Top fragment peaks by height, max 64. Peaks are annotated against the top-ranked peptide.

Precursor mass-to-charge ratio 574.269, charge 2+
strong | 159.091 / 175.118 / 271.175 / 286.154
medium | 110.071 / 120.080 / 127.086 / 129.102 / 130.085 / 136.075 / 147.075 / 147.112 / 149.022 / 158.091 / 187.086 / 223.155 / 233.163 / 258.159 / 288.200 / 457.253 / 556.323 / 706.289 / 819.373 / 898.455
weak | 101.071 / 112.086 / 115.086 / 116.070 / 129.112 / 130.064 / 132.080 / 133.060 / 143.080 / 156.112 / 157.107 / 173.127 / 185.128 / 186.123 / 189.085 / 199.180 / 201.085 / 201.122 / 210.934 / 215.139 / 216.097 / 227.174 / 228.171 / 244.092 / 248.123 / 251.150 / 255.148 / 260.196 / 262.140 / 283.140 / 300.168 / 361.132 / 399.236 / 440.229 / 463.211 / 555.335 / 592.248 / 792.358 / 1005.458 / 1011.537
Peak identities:
y1 175.118
y4 592.248
y5 706.289
y6 819.373
y7 1005.458
b2 143.080
y1-H2O 157.107
y1-NH3 158.091
a2 115.086
imm Q 101.071
imm R-NH3 112.086
imm R 129.112
imm W 159.091
Top hit: AAWINEQC(+57.02)R
Certainty: confident, 99%
PTMs: carbamidomethylation on C8
Monoisotopic mass: 1146.5240 Da
Matched intensity: 32%
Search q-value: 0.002
Observed mass: 1146.523 Da
Order taken from the database: E6-C8

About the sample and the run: Protease used: trypsin. Tandem mass spectra were obtained on Q Exactive HF-X.